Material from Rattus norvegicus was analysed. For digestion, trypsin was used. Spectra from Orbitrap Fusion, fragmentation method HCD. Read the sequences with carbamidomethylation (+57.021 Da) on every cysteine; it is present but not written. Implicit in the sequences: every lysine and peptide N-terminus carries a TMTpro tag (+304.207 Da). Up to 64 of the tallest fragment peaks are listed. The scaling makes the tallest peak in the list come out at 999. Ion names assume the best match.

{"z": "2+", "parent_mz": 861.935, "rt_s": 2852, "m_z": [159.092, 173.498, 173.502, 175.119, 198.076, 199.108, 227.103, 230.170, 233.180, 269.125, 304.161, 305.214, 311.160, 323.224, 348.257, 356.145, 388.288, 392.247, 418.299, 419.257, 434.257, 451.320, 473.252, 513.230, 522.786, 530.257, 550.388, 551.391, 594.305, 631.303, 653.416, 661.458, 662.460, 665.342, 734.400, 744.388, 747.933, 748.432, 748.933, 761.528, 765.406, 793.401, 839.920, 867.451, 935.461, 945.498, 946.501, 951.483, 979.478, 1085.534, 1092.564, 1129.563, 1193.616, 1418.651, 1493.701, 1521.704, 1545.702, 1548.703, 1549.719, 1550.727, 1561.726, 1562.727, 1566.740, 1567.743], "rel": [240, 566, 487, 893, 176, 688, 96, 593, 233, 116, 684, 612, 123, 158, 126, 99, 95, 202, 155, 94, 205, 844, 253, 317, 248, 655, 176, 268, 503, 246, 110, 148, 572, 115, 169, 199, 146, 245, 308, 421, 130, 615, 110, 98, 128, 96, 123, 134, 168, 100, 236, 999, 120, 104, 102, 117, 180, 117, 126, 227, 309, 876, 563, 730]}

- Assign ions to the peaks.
  159.09 imm. W; 175.12 y1; 304.16 y2; 305.21 intact tag; 356.15 internal-PEE; 392.25 b1; 513.23 y4-NH3; 530.26 y4; 594.31 b3; 631.30 y5; 665.34 b4; 744.39 y6; 765.41 a5; 793.40 b5; 951.48 a6; 979.48 b6; 1092.56 b7; 1129.56 y9; 1193.62 b8

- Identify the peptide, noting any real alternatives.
  SSDAQWLTPEER (prob. 0.99)

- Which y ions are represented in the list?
  y1, y2, y4, y5, y6 and y9.

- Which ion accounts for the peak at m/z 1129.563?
  The peak at m/z 1129.563 comes from y9, that is, the last 9 residues (AQWLTPEER), charge 1+.

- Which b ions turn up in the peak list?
  b1, b3, b4, b5, b6, b7 and b8.

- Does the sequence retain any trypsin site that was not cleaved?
  There are none.